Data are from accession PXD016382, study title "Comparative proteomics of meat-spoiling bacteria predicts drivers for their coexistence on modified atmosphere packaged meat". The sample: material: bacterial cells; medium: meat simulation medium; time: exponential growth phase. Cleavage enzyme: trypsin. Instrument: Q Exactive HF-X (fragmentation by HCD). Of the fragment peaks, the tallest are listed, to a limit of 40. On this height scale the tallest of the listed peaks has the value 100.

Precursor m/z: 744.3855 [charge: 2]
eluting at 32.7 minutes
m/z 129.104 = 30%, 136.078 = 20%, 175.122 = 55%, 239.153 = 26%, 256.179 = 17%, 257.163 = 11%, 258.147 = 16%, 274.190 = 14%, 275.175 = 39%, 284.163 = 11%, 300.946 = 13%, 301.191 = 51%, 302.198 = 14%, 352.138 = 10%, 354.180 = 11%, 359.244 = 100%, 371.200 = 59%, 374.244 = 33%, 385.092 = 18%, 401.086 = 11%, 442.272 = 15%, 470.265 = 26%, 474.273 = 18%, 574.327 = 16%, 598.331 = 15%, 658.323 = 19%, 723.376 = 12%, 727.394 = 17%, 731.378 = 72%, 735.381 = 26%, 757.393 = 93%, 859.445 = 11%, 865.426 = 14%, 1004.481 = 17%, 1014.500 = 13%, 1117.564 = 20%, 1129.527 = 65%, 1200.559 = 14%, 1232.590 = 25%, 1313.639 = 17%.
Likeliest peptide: VRDLSADQEDAIR, 99%
Mods: none
Calculated monoisotopic mass: 1486.7376 Da
Precursor error: +12.7 ppm
Intensity explained: 54%
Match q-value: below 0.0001
What each peak is:
- y3, 359.244
- b7, 757.393
- y6, 731.378
- b10, 1129.527
- y1, 175.122
- precursor-H2O++, 735.381
- b2-NH3, 239.153
- y11, 1232.590
- y10, 1117.564
- y4, 474.273
- b12, 1313.639
- y9, 1004.481
- b2, 256.179
- b11, 1200.559
- b9, 1014.500
- b3-NH3, 354.180